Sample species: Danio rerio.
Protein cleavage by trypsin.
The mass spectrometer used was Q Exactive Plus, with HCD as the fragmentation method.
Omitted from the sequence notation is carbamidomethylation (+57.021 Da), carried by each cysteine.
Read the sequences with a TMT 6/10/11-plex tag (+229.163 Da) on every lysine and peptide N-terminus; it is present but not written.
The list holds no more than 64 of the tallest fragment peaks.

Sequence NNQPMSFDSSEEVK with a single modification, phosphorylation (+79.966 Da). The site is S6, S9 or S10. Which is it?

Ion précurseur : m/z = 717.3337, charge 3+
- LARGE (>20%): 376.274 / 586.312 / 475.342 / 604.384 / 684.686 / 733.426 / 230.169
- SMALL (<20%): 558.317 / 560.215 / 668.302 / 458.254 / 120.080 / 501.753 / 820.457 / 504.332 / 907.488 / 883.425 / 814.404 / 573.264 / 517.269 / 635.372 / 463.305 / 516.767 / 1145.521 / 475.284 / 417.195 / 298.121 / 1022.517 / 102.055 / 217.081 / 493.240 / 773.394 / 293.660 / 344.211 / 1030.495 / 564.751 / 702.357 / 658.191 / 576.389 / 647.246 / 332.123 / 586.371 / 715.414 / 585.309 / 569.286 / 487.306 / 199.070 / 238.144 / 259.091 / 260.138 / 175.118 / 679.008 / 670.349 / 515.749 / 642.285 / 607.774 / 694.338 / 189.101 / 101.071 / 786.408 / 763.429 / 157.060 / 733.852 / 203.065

With the modification on S6 there is a fit to y6 at 907.488 and y7 at 1022.517; with it on S9 there is not. For y5 at 820.457, y6 at 907.488 and y7 at 1022.517, S6 gives a match and placement on S10 gives none. site: S6 | peptide: NNQPMS[Phospho]FDSSEEVK.

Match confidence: high
Matched peaks:
376.274: y1
586.312: b3
475.342: y2
604.384: y3
733.426: y4
230.169: cleaved tag
558.317: a3
458.254: b2
120.080: immonium F
820.457: y5
907.488: y6
883.425: b6-98
814.404: b5
1145.521: b8-98
1022.517: y7
102.055: immonium E
217.081: int SE
344.211: b1
1030.495: b7-98
658.191: int PMS[Phospho]FD
586.371: y3-18
715.414: y4-18
569.286: b3-17
199.070: int SE-18
259.091: int EE
101.071: immonium Q
786.408: a5
733.852: y11-98(2+)
203.065: int DS